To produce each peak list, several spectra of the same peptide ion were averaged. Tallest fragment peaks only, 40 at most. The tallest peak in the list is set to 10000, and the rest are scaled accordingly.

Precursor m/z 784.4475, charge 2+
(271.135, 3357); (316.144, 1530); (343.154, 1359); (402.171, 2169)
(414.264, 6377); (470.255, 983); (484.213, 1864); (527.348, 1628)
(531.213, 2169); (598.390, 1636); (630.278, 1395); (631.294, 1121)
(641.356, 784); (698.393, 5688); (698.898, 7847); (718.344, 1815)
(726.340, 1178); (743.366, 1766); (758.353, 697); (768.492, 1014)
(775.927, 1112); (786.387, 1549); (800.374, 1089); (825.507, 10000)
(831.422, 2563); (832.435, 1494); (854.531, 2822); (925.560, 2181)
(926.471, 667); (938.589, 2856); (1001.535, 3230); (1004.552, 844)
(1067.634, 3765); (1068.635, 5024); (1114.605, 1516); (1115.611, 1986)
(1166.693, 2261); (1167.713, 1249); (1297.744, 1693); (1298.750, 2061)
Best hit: NGVMVEIGGLALPLGK
Probability: 99%
PTMs: none; Formula: C70H122N18O20S; Explained intensity: 64%; Cleavages seen: 10 of 15; Order taken from the database: N1-G2, G9-L10, P13-K16
Annotated peaks: 271.135 -> b3 | 402.171 -> b4 | 414.264 -> y4 | 484.213 -> b5-NH3 | 527.348 -> y5 | 598.390 -> y6 | 630.278 -> b6 | 698.898 -> y14++ | 726.340 -> b7-NH3 | 743.366 -> b7 | 768.492 -> y8 | 775.927 -> prec-NH3++ | 800.374 -> b8 | 825.507 -> y9 | 938.589 -> y10 | 1067.634 -> y11 | 1068.635 -> y11 13C | 1166.693 -> y12 | 1167.713 -> y12 13C | 1297.744 -> y13 | 1298.750 -> y13 13C

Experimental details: Organism: Zea mays. For these spectra the fragmentation method was CID.